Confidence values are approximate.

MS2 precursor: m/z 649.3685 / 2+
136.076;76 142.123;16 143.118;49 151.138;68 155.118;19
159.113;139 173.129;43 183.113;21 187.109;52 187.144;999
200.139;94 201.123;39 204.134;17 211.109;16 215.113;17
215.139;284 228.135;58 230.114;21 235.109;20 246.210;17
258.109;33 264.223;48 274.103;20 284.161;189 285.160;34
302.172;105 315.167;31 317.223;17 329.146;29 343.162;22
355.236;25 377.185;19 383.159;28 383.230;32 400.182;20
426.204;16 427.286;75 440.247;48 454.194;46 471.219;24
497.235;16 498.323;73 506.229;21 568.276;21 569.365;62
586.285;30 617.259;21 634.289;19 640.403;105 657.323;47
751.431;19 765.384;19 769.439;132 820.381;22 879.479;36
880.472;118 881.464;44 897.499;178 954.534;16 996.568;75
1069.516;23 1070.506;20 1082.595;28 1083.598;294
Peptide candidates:
  TLSVQEAAAYLK[+4.0251] - high
Modifications: a SILAC label on K12
Formula: C58H92[2H]4N14O19
Calculated monoisotopic mass: 1296.7227 Da
Share of listed intensity explained: 83%
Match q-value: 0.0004
Protein match: Inner nuclear membrane protein Man1 (LEMD3, Q9Y2U8)
Taxon: Homo sapiens
Precursor neutral mass: 1296.722 Da
Order taken from the database: T1-L2
Ions assigned: {"151.138": "y1", "264.223": "y2", "427.286": "y3", "498.323": "y4", "569.365": "y5", "640.403": "y6", "769.439": "y7", "897.499": "y8", "996.568": "y9", "1083.598": "y10", "215.139": "b2", "302.172": "b3", "246.210": "y2-H2O", "751.431": "y7-H2O", "880.472": "y8-NH3", "440.247": "y8-H2O^2", "284.161": "b3-H2O", "383.230": "b4-H2O", "187.144": "a2", "159.113": "internal SV-CO", "173.129": "internal LS-CO", "183.113": "internal LS-H2O", "187.109": "internal SV", "200.139": "internal VQ-CO", "201.123": "internal LS", "228.135": "internal VQ", "230.114": "internal QE-CO", "235.109": "internal AY", "258.109": "internal QE", "315.167": "internal SVQ", "329.146": "internal QEA", "343.162": "internal EAAA", "377.185": "internal AAAY", "400.182": "internal QEAA", "136.076": "imm. Y"}

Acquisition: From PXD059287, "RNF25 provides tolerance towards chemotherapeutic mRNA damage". The sample comes from Homo sapiens. Experimental condition: strain: HAP1; material: cells; dose: 5 µM; time: 4 hours; extract: diGly (ubiquitin remnant) peptide enrichment. Enzymatic digestion was performed using trypsin. Acquisition details: instrument Q Exactive Plus, fragmentation HCD.